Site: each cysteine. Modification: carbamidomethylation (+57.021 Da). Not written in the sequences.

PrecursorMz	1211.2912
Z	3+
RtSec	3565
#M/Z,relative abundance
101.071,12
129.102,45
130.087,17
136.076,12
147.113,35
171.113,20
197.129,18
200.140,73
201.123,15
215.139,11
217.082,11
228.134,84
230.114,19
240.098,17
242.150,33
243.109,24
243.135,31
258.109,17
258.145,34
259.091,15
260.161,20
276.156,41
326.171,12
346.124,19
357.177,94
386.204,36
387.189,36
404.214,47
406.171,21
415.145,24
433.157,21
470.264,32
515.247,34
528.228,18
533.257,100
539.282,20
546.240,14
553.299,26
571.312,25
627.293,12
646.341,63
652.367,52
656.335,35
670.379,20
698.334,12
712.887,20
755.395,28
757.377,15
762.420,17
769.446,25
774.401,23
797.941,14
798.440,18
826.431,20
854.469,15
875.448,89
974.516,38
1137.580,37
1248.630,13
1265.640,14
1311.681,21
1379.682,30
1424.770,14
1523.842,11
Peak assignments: y1+ at 147.113, y2+ at 276.156, y3+ at 404.214, y4+ at 533.257, y5+ at 646.341, y6+ at 774.401, y7+ at 875.448, y8+ at 974.516, y9+ at 1137.580, y10+ at 1265.640, y11+ at 1379.682, b2+ at 228.134, b3+ at 357.177, b4+ at 470.264, b5+ at 571.312, b6+ at 670.379, b7+ at 769.446, b12+ at 1311.681, b13+ at 1424.770, b13++ at 712.887, b14+ at 1523.842, b14++ at 762.420, b15++ at 797.941, y1-H2O+ at 129.102, y1-NH3+ at 130.087, y2-H2O+ at 258.145, y3-H2O+ at 386.204, y3-NH3+ at 387.189, y4-H2O+ at 515.247, y6-NH3+ at 757.377, b5-H2O+ at 553.299, b6-H2O+ at 652.367, a2+ at 200.140, internal-VA at 171.113, internal-IT-H2O at 197.129, internal-TV at 201.123, internal-IT at 215.139, internal-SE at 217.082, internal-TQ at 230.114, internal-EQ-H2O at 240.098, internal-QI at 242.150, internal-NQ at 243.109, internal-IE at 243.135, internal-EQ at 258.109, internal-EE at 259.091, internal-SEE at 346.124, internal-NQY at 406.171, internal-PDSD at 415.145, internal-SSEE at 433.157, internal-PDSDI at 528.228, Imm-Q at 101.071, Imm-Y at 136.076, b15++ iso1 at 798.440
Putative peptide: NIEITVVKPDSDIVALSSEEINQYVTQIEQEK - 99%
Chemical formula: C158H259N39O58; Theoretical neutral mass: 3630.8516 Da; Precursor mass error: +0.0 ppm; Cleavages seen: 21 of 31; Protein match: Proteasome subunit alpha type-4 (PRE6, P40303); Protein positions: 209-240; Neutral mass: 3630.852 Da; Order taken from the database: N1-I2, K8-D12, L16-I21

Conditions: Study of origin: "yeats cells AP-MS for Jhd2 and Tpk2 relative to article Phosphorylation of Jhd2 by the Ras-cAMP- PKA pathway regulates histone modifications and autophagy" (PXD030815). Source organism: Saccharomyces cerevisiae. Conditions of this sample: material: affinity-purified protein complexes from cell lysate; medium: YPD rich medium; time: grown to OD600 1.0; extract: anti-FLAG or IgG bead affinity purification, on-bead trypsin digest. Cleavage enzyme: trypsin. Spectra were acquired by HCD fragmentation; the instrument was Q Exactive HF.